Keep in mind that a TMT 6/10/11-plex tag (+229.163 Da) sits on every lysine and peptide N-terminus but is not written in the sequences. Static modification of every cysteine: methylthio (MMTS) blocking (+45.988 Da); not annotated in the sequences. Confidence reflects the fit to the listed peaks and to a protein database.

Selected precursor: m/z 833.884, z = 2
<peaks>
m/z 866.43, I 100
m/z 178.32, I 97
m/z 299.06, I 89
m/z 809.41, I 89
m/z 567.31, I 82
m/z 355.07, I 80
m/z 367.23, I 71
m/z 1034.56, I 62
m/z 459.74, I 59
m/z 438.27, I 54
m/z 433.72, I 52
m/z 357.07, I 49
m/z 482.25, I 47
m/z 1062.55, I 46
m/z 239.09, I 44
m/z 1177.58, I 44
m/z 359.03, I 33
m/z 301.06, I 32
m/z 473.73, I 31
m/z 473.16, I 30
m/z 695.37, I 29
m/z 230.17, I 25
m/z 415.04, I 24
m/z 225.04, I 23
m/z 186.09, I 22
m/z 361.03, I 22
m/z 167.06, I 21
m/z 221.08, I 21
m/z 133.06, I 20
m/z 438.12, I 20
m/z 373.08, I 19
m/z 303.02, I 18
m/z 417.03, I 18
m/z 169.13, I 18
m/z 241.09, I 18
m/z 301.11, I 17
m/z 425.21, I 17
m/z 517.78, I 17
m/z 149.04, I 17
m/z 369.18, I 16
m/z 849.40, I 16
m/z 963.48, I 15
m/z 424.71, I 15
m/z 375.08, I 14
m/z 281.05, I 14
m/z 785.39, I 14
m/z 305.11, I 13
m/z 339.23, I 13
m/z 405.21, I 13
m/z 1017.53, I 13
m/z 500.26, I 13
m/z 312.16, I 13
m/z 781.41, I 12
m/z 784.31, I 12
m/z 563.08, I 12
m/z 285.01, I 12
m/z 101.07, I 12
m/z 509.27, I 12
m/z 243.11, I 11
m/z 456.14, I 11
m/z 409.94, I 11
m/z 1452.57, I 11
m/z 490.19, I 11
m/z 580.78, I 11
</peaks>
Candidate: HAEQNGPVDGQGDN (confidence 99%)
Mods: only the fixed ones
Formula: C64[13C]4H104N21[15N]O27
Intensity explained: 48%
Bond coverage: 11 of 13
Protein match: Heat shock 70 kDa protein 4 (Hspa4, Q61316)
Position in protein: 800-813
Protein's organism: Mus musculus
Peptide ends: one end was not made by the enzyme
Ion assignments: b6+ = 866.43, b5+ = 809.41, b3+ = 567.31, b1+ = 367.23, a8+ = 1034.56, b2+ = 438.27, b7++ = 482.25, b8+ = 1062.55, b9+ = 1177.58, b7-NH3++ = 473.73, y5-NH3+ = 473.16, b4+ = 695.37, whole tag = 230.17, y1+ = 133.06, int(DGQ) = 301.11, int(GPVD) = 369.18, b6-NH3+ = 849.40, b7+ = 963.48, y3+ = 305.11, a1+ = 339.23, int(PVD) = 312.16, a5+ = 781.41, y8-NH3+ = 784.31, Imm-Q = 101.07, int(GQG) = 243.11, y5+ = 490.19, b9-NH3++ = 580.78

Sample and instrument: Material from Mus musculus was analysed. The study asks how the natural compound Corylin delays aging in mice, using proteome, phosphoproteome and lysine acetylome profiling of quadriceps, kidney and liver from male and female mice. Young, aged, and aged Corylin-treated mice are compared, with samples multiplexed by TMT 10-plex labeling alongside a pooled reference channel. These runs are the phosphoproteome part. Conditions of this sample: strain: C57BL/6J; material: quadriceps muscle; extract: TiO2 phosphopeptide enrichment (acetyl-lysine flow-through); sex: female; mixed groups: young, aged, aged + Corylin, pooled reference. The protease used was trypsin. Measured on Orbitrap Fusion Lumos.